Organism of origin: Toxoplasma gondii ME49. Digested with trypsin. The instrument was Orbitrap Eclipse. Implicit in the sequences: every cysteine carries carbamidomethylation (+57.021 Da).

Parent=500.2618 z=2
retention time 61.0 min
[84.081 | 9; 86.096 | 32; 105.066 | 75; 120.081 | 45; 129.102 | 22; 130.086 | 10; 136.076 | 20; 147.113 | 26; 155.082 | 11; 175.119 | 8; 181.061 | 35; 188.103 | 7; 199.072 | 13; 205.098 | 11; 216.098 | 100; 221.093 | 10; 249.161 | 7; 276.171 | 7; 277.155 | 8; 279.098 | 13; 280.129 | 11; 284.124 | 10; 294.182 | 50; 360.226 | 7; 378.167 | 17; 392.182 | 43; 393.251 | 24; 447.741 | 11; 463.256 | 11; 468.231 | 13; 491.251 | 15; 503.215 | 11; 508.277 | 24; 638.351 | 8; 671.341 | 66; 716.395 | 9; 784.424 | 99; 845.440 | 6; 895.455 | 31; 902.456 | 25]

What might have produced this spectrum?
SQIYDVFK
Chance of being right: 99%

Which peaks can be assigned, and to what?
147.113: y1 | 294.182: y2 | 393.251: y3 | 508.277: y4 | 671.341: y5 | 784.424: y6 | 216.098: b2 | 129.102: y1-H2O | 130.086: y1-NH3 | 276.171: y2-H2O | 277.155: y2-NH3 | 895.455: y7-NH3 | 447.741: y7-H2O^2 | 199.072: b2-NH3 | 188.103: a2 | 491.251: precursor-H2O^2 | 279.098: internal YD | 378.167: internal YDV | 392.182: internal IYD | 84.081: imm. K-NH3 | 86.096: imm. L/I | 120.081: imm. F | 136.076: imm. Y

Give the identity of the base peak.
The peak at m/z 216.098 is assigned to b2, which represents the first 2 residues (SQ), charge 1+.

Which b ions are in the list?
b2.

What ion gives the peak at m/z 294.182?
The ion at m/z 294.182 is y2, corresponding to the last 2 residues (FK), charge 1+.

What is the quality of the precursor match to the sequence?
Calculation gives m/z 500.2609, hence an error of +1.7 ppm.